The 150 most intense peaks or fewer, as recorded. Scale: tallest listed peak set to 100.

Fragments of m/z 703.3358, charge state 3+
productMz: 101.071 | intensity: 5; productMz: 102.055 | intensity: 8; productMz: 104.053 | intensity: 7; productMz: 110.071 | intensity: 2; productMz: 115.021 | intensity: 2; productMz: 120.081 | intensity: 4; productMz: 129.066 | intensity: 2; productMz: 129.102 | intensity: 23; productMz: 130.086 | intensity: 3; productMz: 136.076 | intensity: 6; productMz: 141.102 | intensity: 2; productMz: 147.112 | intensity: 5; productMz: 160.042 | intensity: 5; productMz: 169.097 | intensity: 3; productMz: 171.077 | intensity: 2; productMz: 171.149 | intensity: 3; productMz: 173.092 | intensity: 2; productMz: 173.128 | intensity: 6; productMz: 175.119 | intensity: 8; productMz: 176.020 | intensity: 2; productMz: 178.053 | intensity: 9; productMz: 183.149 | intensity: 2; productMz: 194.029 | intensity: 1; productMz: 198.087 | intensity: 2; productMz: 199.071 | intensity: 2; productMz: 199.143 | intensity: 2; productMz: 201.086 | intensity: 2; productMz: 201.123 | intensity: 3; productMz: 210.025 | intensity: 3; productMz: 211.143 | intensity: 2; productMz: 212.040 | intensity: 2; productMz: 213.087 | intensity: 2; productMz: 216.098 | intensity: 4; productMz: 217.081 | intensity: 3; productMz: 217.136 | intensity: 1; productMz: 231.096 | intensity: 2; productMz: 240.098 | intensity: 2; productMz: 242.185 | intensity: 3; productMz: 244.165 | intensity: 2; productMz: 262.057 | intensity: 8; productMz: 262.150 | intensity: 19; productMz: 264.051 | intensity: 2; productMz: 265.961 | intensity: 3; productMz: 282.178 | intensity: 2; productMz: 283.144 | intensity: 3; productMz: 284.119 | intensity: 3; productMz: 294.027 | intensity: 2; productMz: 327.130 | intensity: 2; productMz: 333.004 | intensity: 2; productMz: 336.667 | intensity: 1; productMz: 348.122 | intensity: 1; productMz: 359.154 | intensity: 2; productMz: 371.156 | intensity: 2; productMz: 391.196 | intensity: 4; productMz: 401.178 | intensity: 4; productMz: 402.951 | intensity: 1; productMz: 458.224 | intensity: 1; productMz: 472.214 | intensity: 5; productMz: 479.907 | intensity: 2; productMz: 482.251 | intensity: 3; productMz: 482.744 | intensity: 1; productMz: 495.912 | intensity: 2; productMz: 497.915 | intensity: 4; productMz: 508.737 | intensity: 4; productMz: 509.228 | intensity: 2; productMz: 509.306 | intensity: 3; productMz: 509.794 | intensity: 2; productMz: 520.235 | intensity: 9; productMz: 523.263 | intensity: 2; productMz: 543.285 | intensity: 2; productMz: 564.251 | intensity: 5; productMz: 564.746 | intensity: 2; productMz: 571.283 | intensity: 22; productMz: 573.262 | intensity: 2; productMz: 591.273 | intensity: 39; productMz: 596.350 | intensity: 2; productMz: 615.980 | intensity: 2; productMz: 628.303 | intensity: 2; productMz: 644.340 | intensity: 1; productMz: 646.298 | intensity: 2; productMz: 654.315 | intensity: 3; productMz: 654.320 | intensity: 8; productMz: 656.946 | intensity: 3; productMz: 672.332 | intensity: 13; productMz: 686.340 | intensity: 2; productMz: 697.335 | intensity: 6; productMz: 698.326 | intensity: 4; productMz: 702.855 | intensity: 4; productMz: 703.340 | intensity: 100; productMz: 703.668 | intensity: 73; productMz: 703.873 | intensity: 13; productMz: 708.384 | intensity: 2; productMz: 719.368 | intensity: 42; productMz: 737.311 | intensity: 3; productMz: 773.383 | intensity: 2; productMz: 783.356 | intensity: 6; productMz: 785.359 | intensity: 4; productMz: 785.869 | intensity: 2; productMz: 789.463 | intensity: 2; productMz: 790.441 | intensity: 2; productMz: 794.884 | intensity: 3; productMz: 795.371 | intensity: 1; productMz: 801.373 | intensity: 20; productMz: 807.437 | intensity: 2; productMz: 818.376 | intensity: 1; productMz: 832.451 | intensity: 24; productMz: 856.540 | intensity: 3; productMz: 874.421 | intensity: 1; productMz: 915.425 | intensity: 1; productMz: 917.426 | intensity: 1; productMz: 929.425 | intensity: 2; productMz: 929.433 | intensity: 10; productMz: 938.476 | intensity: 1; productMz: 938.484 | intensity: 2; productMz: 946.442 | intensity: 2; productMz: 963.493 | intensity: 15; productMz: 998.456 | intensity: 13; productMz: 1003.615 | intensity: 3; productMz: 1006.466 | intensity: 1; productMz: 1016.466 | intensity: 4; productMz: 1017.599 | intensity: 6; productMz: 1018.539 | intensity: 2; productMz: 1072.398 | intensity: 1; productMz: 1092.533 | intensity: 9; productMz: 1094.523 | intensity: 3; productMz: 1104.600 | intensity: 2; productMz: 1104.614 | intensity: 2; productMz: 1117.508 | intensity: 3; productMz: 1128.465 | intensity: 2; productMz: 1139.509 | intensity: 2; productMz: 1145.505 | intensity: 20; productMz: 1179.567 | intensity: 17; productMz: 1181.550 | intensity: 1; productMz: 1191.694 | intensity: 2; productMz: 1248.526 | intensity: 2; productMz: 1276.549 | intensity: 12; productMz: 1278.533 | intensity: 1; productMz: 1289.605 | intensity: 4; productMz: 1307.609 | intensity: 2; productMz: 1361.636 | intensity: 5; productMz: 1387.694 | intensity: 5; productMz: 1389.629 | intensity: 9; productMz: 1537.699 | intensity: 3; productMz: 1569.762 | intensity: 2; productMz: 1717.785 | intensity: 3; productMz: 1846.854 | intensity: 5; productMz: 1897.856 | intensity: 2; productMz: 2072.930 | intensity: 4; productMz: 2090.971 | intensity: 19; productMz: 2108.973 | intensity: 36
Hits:
- RDEAVTEQSEMLKAEESR [99%]
Monoisotopic mass: 2106.9852 Da; Error: +0.2 ppm; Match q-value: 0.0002; Precursor neutral mass: 2106.986 Da
Annotated peaks: 101.07 [immonium Q] | 102.06 [immonium E] | 104.05 [immonium M] | 173.09 [int EA-CO] | 173.13 [int VT-CO] | 175.12 [y1] | 198.09 [int QS-H2O] | 199.07 [int SE-H2O] | 201.09 [int EA] | 201.12 [int VT] | 213.09 [int TE-H2O] | 216.10 [int QS] | 217.08 [int SE] | 231.10 [int TE] | 242.19 [int LK] | 262.15 [y2] | 336.67 [b6 2+] | 348.12 [int SEM] | 359.15 [int TEQ] | 391.20 [y3] | 401.18 [b3] | 458.22 [int VTEQ] | 472.21 [b4] | 482.25 [y8 2+] | 508.74 [b9 2+] | 520.24 [y4] | 543.29 [a5] | 564.25 [b10-H2O 2+] | 564.75 [b10-NH3 2+] | 571.28 [b5] | 573.26 [b10 2+] | 591.27 [y5] | 644.34 [a6] | 654.32 [y11 2+] | 654.32 [b6-H2O] | 672.33 [b6] | 697.34 [parent-H2O 3+] | 703.34 [parent 3+] | 703.67 [parent 3+ M+1] | 719.37 [y6] | 773.38 [a7] | 783.36 [b7-H2O] | 794.88 [b14 2+] | 801.37 [b7] | 832.45 [y7] | 929.43 [b8] | 963.49 [y8] | 998.46 [b9-H2O] | 1016.47 [b9] | 1092.53 [y9] | 1117.51 [a10] | 1145.51 [b10] | 1179.57 [y10] | 1276.55 [b11] | 1289.61 [y11-H2O] | 1361.64 [a12] | 1389.63 [b12] | 1846.85 [b16]

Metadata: The protease used was trypsin. Charge deconvolution was applied to those fragments whose charge was readable.